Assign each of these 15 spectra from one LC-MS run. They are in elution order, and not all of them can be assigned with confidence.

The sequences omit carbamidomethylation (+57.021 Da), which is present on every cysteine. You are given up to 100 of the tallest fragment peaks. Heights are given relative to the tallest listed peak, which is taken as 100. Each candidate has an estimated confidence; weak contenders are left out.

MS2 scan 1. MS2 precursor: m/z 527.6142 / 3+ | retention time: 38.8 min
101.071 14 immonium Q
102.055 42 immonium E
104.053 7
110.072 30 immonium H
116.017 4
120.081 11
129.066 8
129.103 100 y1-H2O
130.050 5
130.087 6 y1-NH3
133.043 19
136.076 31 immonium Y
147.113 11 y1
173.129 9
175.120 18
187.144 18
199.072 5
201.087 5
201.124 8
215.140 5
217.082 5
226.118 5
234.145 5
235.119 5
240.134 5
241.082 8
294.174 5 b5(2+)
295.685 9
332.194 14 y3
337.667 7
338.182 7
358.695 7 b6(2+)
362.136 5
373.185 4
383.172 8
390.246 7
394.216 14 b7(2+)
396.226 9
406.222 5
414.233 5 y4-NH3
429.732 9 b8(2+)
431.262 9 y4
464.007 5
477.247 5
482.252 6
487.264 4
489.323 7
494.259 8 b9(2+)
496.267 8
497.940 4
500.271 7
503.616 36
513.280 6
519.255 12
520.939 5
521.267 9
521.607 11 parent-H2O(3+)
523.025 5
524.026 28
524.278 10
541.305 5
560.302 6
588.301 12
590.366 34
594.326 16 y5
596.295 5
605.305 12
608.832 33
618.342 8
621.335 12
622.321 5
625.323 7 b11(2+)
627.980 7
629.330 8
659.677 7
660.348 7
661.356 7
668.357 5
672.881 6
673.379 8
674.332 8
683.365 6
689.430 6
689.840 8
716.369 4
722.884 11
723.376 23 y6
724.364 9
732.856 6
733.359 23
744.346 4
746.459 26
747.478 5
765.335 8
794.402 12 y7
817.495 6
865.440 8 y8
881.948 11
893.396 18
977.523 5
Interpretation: KHHLAEAAEYVGQK [very high, 99%]
Mass error: +6.4 ppm | Measured neutral mass: 1579.821 Da | Cleavage: one end was not made by the enzyme

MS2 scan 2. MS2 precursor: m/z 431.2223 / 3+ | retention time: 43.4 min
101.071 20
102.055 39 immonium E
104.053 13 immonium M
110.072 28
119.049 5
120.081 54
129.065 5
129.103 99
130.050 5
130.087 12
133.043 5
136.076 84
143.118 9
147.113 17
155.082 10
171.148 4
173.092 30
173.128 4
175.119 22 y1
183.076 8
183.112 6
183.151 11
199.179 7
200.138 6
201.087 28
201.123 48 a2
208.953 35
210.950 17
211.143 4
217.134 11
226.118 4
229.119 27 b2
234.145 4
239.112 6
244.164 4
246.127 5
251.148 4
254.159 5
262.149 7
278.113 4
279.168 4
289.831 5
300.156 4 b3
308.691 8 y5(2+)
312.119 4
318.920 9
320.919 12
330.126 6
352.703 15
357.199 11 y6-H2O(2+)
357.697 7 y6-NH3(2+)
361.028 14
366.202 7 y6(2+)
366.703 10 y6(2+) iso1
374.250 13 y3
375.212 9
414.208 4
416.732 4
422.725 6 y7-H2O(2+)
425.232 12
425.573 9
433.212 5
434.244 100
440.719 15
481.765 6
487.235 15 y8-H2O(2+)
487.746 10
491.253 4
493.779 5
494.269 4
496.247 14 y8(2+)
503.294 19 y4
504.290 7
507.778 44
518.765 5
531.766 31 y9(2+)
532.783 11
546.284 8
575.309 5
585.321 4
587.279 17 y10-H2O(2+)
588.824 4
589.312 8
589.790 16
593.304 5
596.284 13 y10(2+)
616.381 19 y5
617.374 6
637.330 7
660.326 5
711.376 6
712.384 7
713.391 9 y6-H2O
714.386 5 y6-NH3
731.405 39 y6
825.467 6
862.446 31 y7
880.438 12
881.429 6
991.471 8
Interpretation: VEAEMDLEAKR as its M+1 isotope [high, 90%]
Measured neutral mass: 1290.645 Da (M+1 peak)

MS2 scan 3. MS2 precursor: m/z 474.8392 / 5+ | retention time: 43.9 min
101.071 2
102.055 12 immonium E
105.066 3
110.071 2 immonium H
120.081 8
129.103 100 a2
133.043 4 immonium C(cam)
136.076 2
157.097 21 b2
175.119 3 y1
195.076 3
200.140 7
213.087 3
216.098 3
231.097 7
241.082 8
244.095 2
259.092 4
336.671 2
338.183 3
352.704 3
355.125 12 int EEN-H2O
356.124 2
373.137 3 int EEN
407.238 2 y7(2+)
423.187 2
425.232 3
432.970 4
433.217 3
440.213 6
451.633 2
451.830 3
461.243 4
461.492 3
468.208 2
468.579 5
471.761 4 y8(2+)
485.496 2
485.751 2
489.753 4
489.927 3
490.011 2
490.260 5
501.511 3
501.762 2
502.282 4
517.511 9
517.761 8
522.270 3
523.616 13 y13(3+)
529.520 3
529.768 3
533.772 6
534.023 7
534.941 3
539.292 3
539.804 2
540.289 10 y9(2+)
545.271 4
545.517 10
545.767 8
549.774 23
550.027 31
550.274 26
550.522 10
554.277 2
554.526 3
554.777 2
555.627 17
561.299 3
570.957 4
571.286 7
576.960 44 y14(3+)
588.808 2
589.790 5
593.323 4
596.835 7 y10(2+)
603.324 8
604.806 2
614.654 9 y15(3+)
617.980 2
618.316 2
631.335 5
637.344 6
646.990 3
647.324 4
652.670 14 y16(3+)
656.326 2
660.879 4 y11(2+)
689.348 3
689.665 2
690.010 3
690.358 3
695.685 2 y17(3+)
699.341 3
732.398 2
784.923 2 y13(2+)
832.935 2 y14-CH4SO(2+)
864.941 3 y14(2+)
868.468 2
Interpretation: GVEENICTM(ox)KLHENIARPSR [very high, 99%]
Mass error: +0.7 ppm | Measured neutral mass: 2369.160 Da | Cleavage: one end was not made by the enzyme

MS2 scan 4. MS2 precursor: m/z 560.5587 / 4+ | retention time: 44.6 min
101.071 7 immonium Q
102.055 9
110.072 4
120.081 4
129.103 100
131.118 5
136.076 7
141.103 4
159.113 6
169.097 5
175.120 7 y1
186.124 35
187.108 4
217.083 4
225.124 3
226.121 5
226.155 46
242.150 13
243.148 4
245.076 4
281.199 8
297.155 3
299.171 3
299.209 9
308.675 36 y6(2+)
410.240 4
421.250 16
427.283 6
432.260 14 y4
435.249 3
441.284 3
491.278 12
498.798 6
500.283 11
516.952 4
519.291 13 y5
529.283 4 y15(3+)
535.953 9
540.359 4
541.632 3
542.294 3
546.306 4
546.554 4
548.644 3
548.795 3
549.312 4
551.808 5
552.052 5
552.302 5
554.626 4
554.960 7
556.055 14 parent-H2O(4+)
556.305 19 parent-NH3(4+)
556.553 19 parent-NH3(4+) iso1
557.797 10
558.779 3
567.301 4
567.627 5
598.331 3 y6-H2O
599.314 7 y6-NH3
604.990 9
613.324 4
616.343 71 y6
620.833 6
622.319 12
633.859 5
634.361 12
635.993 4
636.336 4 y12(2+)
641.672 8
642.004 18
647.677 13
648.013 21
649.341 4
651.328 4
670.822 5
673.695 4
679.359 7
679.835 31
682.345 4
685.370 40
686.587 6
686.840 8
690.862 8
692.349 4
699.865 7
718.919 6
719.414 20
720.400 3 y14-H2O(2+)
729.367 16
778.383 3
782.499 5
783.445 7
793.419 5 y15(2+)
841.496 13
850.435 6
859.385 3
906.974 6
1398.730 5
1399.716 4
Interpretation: SPWLLGQSVQNIRSGPSVSAR [low, 60%]; anything else [low, 40%]
Measured neutral mass: 2238.206 Da

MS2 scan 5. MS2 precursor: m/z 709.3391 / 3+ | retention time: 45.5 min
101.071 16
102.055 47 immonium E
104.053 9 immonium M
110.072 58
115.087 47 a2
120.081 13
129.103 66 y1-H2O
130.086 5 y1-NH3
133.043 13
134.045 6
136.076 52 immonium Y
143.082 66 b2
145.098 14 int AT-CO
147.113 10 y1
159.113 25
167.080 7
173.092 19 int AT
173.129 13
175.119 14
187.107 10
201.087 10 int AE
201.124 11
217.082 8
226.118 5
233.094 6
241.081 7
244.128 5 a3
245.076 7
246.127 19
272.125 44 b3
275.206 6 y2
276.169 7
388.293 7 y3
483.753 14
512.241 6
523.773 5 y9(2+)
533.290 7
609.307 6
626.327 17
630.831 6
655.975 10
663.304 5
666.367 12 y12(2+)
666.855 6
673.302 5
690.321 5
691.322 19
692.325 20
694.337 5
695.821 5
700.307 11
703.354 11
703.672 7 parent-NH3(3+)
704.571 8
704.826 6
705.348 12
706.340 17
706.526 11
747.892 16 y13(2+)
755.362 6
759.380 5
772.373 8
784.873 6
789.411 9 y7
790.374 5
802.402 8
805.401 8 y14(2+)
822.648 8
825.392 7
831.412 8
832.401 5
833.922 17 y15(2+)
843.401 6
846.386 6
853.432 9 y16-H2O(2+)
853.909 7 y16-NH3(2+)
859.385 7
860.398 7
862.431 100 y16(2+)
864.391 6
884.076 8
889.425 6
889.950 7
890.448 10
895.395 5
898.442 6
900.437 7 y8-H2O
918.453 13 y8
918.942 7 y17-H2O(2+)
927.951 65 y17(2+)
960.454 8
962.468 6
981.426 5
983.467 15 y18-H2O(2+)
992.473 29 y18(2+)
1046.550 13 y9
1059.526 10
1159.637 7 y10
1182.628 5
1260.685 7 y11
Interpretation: AAEMGGDYATIKEGNN(deam)DLKK [low, 60%]; AAEMGGDYATIKEGN(deam)NDLKK [very low, 35%]
Measured neutral mass: 2124.995 Da

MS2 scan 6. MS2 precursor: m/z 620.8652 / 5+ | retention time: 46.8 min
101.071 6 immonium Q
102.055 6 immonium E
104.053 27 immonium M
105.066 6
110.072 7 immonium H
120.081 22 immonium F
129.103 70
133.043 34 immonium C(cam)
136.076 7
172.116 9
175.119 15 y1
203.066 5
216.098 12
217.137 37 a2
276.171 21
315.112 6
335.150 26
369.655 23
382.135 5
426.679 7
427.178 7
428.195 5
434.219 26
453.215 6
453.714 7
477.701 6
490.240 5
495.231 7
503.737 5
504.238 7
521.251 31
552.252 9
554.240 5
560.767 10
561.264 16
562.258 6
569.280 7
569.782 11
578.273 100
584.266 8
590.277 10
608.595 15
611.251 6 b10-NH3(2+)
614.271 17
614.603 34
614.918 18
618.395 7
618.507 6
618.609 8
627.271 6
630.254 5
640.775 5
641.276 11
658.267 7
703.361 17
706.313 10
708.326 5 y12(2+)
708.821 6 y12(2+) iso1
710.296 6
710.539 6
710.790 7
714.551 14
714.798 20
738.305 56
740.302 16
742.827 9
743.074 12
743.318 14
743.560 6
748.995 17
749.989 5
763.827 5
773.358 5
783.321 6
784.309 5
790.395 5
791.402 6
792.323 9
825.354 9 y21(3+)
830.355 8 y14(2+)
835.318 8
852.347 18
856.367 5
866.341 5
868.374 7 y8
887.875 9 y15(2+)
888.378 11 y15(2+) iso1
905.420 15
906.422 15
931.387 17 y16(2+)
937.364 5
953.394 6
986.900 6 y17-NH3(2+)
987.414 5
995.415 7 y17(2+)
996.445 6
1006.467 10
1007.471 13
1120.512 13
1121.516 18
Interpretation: MIDEHPNLCQSDDECMKKGSGNFCAR as its M+1 isotope [high, 85%]; anything else [very low, 15%]
Measured neutral mass: 3099.290 Da (M+1 peak)

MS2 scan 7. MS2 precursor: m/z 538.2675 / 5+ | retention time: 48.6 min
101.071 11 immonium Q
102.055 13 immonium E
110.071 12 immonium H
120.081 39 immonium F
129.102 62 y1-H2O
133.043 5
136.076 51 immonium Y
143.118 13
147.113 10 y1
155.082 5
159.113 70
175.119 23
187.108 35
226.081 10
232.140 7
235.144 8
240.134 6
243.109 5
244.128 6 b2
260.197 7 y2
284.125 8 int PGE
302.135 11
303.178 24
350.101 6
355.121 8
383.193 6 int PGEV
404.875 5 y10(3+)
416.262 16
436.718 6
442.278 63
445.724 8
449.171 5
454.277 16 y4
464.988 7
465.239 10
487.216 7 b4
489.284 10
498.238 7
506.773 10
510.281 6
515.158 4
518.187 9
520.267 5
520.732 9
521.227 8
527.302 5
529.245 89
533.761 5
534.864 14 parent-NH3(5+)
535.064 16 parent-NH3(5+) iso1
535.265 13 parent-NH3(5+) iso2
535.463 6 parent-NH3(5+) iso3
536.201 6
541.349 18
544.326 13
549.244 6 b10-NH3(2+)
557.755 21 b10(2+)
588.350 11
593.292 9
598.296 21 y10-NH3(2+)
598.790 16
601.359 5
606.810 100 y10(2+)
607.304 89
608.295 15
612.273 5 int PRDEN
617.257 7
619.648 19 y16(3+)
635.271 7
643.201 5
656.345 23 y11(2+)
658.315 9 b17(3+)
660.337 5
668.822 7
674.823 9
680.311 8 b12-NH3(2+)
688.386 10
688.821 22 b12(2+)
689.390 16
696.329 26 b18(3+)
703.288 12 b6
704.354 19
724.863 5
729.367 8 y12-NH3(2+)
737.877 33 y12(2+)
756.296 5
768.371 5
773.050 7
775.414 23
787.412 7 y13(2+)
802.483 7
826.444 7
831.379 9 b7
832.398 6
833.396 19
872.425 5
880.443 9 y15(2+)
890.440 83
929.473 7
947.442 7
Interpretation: KDQN(deam)SEKPGEVYVPRDENFGHLK [moderate, 80%]; KDQ(deam)NSEKPGEVYVPRDENFGHLK [very low, 15%]
Measured neutral mass: 2686.301 Da

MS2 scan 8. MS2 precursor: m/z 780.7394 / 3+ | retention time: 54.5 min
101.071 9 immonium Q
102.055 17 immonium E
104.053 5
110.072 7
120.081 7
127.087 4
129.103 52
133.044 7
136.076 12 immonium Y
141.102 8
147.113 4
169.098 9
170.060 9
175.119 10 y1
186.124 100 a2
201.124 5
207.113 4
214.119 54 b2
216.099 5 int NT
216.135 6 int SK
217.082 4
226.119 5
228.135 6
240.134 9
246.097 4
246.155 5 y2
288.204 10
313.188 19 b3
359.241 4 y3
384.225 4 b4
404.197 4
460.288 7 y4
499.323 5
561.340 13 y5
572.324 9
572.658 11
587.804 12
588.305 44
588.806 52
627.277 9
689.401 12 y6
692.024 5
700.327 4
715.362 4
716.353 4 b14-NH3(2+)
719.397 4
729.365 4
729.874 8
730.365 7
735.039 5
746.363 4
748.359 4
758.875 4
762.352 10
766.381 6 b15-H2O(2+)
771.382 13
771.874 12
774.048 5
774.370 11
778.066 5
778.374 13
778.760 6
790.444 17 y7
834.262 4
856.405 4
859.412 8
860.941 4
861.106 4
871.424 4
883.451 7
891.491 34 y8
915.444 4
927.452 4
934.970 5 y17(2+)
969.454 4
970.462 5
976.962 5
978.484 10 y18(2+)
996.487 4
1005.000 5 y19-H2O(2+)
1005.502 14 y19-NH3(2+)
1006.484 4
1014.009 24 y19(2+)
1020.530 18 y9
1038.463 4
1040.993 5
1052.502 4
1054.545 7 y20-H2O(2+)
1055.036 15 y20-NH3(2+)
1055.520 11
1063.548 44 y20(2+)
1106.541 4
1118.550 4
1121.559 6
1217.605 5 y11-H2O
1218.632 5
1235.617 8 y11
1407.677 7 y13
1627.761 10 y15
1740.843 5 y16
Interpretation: NVVASKLGYGDNTETTQTTLAR as its M+1 isotope [very high, 99%]
Measured neutral mass: 2339.196 Da (M+1 peak)

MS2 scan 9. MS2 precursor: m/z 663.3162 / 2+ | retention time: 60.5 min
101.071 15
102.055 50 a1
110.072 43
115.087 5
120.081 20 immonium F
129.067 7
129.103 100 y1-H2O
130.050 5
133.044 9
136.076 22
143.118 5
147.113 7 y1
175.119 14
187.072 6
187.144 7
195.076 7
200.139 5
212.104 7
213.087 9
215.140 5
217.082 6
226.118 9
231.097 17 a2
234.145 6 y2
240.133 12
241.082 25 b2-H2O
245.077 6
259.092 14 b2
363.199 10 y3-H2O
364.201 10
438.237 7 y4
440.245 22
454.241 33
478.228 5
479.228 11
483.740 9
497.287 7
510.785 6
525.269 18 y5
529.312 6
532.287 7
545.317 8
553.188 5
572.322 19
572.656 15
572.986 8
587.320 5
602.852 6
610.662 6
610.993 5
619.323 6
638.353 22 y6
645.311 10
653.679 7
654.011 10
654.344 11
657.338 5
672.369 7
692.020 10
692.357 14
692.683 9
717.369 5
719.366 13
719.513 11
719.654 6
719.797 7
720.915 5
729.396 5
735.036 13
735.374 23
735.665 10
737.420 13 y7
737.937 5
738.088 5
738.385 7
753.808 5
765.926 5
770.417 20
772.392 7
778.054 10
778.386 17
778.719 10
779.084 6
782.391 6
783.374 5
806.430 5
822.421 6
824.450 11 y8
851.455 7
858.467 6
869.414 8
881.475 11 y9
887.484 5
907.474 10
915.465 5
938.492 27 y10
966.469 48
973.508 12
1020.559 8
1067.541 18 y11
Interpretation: EEEGGSVLSGFSK [very high, 99%]
Mass error: +2.4 ppm | Measured neutral mass: 1324.618 Da | Cleavage: one end was not made by the enzyme

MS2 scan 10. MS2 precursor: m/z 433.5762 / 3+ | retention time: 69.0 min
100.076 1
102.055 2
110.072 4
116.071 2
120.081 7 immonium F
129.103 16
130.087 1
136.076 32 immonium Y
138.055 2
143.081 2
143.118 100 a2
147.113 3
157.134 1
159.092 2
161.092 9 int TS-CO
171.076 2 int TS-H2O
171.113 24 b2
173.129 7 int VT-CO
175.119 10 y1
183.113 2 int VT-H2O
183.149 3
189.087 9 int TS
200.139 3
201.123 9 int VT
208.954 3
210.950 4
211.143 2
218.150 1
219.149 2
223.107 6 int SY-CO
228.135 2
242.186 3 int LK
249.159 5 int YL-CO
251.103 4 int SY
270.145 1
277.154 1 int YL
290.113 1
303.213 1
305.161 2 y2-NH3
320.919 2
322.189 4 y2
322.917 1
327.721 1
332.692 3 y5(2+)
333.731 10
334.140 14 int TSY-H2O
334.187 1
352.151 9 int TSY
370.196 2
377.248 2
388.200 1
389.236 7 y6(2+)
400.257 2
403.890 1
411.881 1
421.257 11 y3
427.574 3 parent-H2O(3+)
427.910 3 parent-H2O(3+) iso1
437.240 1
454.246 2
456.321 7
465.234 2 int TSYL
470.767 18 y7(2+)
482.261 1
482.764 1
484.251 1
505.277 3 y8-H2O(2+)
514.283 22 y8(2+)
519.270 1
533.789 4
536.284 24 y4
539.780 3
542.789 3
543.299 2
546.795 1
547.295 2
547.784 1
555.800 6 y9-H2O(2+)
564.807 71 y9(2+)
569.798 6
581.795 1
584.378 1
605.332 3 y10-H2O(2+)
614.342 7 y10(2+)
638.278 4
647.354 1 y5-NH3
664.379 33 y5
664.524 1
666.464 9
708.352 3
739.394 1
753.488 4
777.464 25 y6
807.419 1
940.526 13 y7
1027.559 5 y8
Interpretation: AVTSYLKDVFR [very high, 99%]
Mass error: +2.9 ppm | Measured neutral mass: 1297.707 Da | Cleavage: one end was not made by the enzyme

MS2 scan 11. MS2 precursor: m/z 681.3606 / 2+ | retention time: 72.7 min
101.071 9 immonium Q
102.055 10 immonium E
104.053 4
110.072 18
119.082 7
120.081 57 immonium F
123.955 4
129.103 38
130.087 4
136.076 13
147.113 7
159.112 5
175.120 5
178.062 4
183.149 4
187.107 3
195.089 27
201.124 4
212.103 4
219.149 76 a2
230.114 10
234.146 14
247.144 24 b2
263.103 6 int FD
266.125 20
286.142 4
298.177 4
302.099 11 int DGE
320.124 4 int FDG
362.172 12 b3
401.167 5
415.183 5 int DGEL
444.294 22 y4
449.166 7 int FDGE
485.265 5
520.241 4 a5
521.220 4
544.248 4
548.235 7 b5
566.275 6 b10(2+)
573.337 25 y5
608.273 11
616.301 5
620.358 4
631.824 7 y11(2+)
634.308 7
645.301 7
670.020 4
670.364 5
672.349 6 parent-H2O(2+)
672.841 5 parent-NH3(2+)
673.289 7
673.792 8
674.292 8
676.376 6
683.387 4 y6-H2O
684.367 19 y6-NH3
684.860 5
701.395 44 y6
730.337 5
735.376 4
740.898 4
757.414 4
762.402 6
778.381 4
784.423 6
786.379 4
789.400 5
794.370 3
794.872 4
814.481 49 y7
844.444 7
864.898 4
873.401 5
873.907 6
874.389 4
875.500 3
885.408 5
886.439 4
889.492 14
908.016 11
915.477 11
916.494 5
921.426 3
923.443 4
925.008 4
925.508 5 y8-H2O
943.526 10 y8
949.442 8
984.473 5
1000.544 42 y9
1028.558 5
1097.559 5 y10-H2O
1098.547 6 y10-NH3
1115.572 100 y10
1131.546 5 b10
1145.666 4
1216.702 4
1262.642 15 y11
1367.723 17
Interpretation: VFDGELQEGRVL [very high, 99%]
Mass error: +5.8 ppm | Measured neutral mass: 1360.707 Da | Cleavage: one end was not made by the enzyme

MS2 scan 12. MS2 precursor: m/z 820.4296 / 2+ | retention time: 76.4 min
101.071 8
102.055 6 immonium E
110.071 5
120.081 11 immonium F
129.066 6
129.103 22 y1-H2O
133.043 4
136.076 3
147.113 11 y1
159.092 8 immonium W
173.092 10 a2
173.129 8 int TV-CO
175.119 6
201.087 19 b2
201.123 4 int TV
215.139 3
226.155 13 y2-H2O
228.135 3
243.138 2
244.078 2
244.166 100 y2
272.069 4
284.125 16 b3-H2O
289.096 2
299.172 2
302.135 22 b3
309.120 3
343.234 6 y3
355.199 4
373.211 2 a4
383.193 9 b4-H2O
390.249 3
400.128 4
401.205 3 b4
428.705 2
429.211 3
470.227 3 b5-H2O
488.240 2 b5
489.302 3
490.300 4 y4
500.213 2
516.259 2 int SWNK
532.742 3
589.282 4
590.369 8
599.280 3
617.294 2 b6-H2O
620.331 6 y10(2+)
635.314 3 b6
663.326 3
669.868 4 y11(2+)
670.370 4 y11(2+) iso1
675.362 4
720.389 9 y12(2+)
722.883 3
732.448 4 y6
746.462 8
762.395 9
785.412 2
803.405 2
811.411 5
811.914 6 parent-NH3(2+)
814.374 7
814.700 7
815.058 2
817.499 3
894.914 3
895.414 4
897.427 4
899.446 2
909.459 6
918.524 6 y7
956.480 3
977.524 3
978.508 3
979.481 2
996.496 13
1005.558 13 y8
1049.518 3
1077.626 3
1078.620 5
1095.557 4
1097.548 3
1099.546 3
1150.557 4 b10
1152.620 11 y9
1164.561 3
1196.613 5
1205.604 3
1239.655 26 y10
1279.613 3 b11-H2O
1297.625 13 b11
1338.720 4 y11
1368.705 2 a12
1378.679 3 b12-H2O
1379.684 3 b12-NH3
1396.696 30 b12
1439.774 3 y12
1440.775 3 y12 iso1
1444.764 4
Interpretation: AETVSFSWNKFVPK [very high, 99%]
Mass error: +2.5 ppm | Measured neutral mass: 1638.845 Da | Cleavage: one end was not made by the enzyme

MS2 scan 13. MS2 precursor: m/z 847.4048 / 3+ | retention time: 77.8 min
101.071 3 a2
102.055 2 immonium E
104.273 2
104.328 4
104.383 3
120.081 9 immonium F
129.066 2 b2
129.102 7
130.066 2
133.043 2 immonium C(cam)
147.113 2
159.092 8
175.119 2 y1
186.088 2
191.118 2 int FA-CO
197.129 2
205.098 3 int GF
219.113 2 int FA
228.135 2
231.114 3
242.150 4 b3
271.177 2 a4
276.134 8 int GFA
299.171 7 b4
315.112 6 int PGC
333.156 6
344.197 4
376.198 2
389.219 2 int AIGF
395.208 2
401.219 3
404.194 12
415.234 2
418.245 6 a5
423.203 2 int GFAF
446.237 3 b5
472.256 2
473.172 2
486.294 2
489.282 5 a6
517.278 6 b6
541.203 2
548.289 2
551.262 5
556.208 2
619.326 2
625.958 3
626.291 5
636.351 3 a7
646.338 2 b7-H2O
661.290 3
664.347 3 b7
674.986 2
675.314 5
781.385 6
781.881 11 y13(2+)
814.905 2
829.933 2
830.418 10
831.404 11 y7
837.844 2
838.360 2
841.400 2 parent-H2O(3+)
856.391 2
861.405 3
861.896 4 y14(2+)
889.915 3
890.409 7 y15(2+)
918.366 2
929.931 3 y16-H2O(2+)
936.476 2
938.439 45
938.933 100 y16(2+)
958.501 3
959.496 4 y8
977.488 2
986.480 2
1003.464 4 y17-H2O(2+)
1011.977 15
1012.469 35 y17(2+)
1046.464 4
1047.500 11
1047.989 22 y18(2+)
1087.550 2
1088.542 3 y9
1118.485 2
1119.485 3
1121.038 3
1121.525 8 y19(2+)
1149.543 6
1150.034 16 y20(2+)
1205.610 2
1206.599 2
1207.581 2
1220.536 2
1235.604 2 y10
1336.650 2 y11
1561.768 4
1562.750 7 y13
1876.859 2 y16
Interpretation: GAIGFAFPGCPETFEKPQ(deam)QQSSR [very low, 35%]; GAIGFAFPGCPETFEKPQQQ(deam)SSR [very low, 30%]; GAIGFAFPGCPETFEKPQQ(deam)QSSR [very low, 30%]
Measured neutral mass: 2539.193 Da

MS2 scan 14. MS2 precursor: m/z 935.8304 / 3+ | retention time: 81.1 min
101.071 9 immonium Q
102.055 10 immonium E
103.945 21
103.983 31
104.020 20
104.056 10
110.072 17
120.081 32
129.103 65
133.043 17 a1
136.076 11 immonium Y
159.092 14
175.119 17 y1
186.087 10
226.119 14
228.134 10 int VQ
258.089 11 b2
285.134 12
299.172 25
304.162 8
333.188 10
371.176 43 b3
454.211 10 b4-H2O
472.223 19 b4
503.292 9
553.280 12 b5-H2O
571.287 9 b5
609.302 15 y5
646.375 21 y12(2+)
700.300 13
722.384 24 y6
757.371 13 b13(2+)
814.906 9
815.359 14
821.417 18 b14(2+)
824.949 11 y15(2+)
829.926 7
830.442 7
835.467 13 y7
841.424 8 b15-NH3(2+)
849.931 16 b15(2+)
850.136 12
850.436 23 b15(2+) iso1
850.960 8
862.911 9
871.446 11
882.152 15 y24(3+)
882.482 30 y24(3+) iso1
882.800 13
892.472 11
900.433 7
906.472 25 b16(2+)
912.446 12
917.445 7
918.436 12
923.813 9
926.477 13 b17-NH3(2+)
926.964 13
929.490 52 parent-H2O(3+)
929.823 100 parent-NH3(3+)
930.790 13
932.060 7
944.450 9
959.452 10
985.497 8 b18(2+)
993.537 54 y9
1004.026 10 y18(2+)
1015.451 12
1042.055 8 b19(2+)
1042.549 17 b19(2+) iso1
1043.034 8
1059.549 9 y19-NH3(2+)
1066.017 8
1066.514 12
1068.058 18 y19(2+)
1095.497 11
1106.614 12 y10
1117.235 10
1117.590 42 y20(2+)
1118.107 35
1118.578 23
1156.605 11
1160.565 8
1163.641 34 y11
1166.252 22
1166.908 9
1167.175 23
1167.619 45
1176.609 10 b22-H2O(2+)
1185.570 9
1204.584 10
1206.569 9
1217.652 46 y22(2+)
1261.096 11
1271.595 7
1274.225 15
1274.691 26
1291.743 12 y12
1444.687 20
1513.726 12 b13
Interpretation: CPLTVVQSRN(deam)ELDKGIGTIISSPYR as its M+1 isotope [high, 85%]; anything else [very low, 15%]
Measured neutral mass: 2804.469 Da (M+1 peak)

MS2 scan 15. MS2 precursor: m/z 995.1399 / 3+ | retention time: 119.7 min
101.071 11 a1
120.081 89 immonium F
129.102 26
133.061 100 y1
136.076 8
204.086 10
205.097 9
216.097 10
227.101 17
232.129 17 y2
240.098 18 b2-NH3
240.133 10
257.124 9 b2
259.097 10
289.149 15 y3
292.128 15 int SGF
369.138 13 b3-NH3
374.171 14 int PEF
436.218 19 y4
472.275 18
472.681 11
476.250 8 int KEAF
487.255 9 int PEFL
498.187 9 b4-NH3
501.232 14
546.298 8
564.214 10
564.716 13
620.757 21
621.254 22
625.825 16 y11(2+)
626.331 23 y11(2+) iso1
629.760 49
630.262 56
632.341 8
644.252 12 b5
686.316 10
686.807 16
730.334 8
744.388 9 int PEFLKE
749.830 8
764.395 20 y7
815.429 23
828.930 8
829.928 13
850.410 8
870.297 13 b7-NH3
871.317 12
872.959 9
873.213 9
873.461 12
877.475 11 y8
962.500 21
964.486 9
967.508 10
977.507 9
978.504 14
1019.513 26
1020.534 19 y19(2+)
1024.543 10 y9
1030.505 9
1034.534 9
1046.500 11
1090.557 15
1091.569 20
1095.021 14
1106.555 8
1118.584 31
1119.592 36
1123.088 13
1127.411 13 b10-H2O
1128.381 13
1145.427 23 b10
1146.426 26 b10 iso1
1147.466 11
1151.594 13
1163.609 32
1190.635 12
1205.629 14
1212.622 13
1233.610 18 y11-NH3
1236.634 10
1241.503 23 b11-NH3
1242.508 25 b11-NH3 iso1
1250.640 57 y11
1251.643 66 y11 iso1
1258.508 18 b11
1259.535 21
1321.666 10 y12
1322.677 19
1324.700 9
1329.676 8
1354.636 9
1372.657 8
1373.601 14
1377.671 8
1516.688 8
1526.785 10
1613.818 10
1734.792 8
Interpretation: QQEEENEGSNILSGFAPEFLKEAFGVN [very high, 99%]
Mass error: +3.2 ppm | Measured neutral mass: 2982.398 Da | Cleavage: one end was not made by the enzyme

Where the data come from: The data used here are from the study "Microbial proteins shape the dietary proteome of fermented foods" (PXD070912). The sample: material: tempeh; extract: SDS lysate, S-Trap tryptic peptides. The protease here was trypsin. MS2 spectra: HCD, acquired on Orbitrap Exploris 480.